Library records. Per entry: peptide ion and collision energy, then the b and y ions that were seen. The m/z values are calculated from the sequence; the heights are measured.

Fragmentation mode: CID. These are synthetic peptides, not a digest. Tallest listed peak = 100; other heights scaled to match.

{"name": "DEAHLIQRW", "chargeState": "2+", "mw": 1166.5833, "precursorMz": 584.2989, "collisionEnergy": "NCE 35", "mz_values": [205.097,227.090,245.077,316.114,340.174,358.216,361.198,404.203,426.746,453.173,462.264,482.254,489.257,526.785,566.257,602.341,679.341,715.425,807.400,852.484,923.521,963.501,1052.564], "intensity_values": [2,1,10,2,1,1,17,1,74,48,73,69,50,28,62,100,27,90,11,20,8,2,1], "annotation": ["y1","b4²⁺","b2","b3","b6²⁺","y5²⁺","y2","b7²⁺","y6²⁺","b4","y7²⁺","b8²⁺","y3","y8²⁺","b5","y4","b6","y5","b7","y6","y7","b8","y8"]}

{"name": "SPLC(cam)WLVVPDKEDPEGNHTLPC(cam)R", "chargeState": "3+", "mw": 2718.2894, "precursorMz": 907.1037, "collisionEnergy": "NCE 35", "mz_values": [273.147,298.176,335.150,392.200,432.202,449.222,458.207,477.732,542.254,545.286,590.780,644.286,646.334,648.294,648.344,712.815,712.866,757.370,770.379,776.862,783.393,818.906,834.376,856.439,882.902,897.436,932.436,954.457,955.507,968.959,981.971,1037.489,1038.513,1052.560,1083.500,1088.012,1131.552,1144.554,1167.587,1180.553,1211.568,1268.110,1273.096,1295.580,1295.682,1316.636,1424.622,1424.724,1539.751,1552.717,1667.744,1764.797,1765.847,1936.911], "intensity_values": [1,2,2,2,18,2,4,4,5,7,64,8,18,10,10,7,7,13,15,31,15,5,34,20,100,2,33,7,20,1,32,6,13,6,5,7,22,10,6,19,20,8,3,2,2,3,4,4,25,2,2,3,3,1], "annotation": ["y4²⁺","b3","y2","y6²⁺","y3","y7²⁺","b4","y8²⁺","y9²⁺","y4","y10²⁺","b5","y5","y11²⁺","b11²⁺","y12²⁺","b12²⁺","b6","b13²⁺","y13²⁺","y6","b14²⁺","y14²⁺","b7","y15²⁺","y7","y16²⁺","y8","b8","b17²⁺","y17²⁺","b18²⁺","y18²⁺","b9","y9","b19²⁺","y19²⁺","b20²⁺","b10","y10","y20²⁺","y21²⁺","b22²⁺","y11","b11","y22²⁺","y12","b12","b13","y13","y14","y15","b15","b17"]}

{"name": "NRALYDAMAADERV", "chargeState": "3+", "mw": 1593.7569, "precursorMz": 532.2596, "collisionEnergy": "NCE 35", "mz_values": [171.598,202.119,228.140,271.151,274.187,295.151,330.669,342.188,367.185,396.189,402.704,403.230,431.708,455.272,468.224,503.742,518.257,539.261,570.753,589.294,596.774,618.336,627.295,660.331,661.296,662.814,733.363,739.346,791.372,804.400,862.409,935.440,977.436,1006.477], "intensity_values": [1,1,1,1,3,1,7,1,1,10,7,14,3,5,28,98,45,5,1,47,14,4,1,31,12,3,4,100,5,15,1,8,1,1], "annotation": ["b3²⁺","y3²⁺","b4²⁺","b2","y2","y5²⁺","y6²⁺","b3","b6²⁺","y7²⁺","b7²⁺","y3","y8²⁺","b4","b8²⁺","b9²⁺","y4","b10²⁺","y10²⁺","y5","b11²⁺","b5","y11²⁺","y6","b12²⁺","y12²⁺","b6","b13²⁺","y7","b7","y8","b8","y9","b9"]}

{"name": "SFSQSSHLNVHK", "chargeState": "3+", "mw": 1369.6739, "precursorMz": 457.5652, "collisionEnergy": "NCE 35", "mz_values": [147.113,235.108,249.145,284.172,305.687,322.140,381.164,383.240,417.733,437.706,450.198,461.249,494.728,497.283,525.278,537.230,568.794,610.367,612.791,624.262,642.328,747.426,761.321,834.458,921.490,988.448,1087.517], "intensity_values": [1,10,1,1,1,1,1,1,1,1,1,1,1,1,3,1,100,1,2,1,2,1,1,1,1,1,1], "annotation": ["y1","b2","y4²⁺","y2","y5²⁺","b3","b7²⁺","y3","y7²⁺","b8²⁺","b4","y8²⁺","b9²⁺","y4","y9²⁺","b5","y10²⁺","y5","b11²⁺","b6","y11²⁺","y6","b7","y7","y8","b9","b10"]}

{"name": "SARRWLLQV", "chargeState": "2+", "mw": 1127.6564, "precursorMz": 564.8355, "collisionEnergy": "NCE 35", "mz_values": [236.143,246.145,315.178,329.183,359.229,385.725,407.750,442.267,471.279,472.313,485.801,506.296,521.319,657.358,658.392,814.493,883.526,1011.585], "intensity_values": [2,10,6,5,5,10,2,47,23,6,13,100,4,3,3,18,6,2], "annotation": ["b4²⁺","y2","b3","b5²⁺","y3","b6²⁺","y6²⁺","b7²⁺","b4","y4","y7²⁺","b8²⁺","y8²⁺","b5","y5","y6","b7","b8"]}

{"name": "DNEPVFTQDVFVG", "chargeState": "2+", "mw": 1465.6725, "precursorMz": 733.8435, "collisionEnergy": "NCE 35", "mz_values": [230.077,322.176,359.120,421.245,456.173,536.271,555.241,664.330,702.309,765.378,803.357,912.446,931.416,1011.515,1046.443,1108.567,1145.511,1237.610,1292.579], "intensity_values": [3,12,10,2,3,10,33,17,100,83,14,44,23,1,6,10,34,1,34], "annotation": ["b2","y3","b3","y4","b4","y5","b5","y6","b6","y7","b7","y8","b8","y9","b9","y10","b10","y11","b11"]}

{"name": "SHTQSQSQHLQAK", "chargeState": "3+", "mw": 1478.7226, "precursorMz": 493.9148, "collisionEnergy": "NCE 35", "mz_values": [147.113,218.150,225.098,230.150,271.122,298.679,326.146,335.151,346.208,378.667,406.225,454.204,459.293,470.254,511.226,513.770,541.237,567.768,577.799,596.352,628.323,631.797,667.316,669.295,724.410,756.327,811.442,884.386,939.501,1021.445,1026.533,1134.529], "intensity_values": [1,5,51,2,2,7,8,1,4,3,6,4,30,3,4,13,2,5,30,18,100,8,19,3,3,1,7,2,2,1,4,1], "annotation": ["y1","y2","b2","y4²⁺","b5²⁺","y5²⁺","b3","b6²⁺","y3","b7²⁺","y7²⁺","b4","y4","y8²⁺","b9²⁺","y9²⁺","b5","b10²⁺","y10²⁺","y5","y11²⁺","b11²⁺","b12²⁺","b6","y6","b7","y7","b8","y8","b9","y9","b10"]}

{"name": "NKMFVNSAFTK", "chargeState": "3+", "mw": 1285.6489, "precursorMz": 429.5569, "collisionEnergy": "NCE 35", "mz_values": [147.113,198.118,233.637,243.145,248.160,261.131,277.153,310.665,334.174,367.686,374.186,383.708,395.229,411.202,446.721,457.243,466.266,520.255,521.254,522.763,553.298,570.779,586.810,620.323,667.341,734.365,766.409,821.397,892.435,913.478,1044.518], "intensity_values": [5,3,4,15,7,4,10,89,71,42,21,17,67,53,13,6,42,6,100,53,69,11,11,57,95,9,1,1,1,1,1], "annotation": ["y1","y3²⁺","y4²⁺","b2","y2","b4²⁺","y5²⁺","b5²⁺","y6²⁺","b6²⁺","b3","y7²⁺","y3","b7²⁺","b8²⁺","y8²⁺","y4","b9²⁺","b4","y9²⁺","y5","b10²⁺","y10²⁺","b5","y6","b6","y7","b7","b8","y8","y9"]}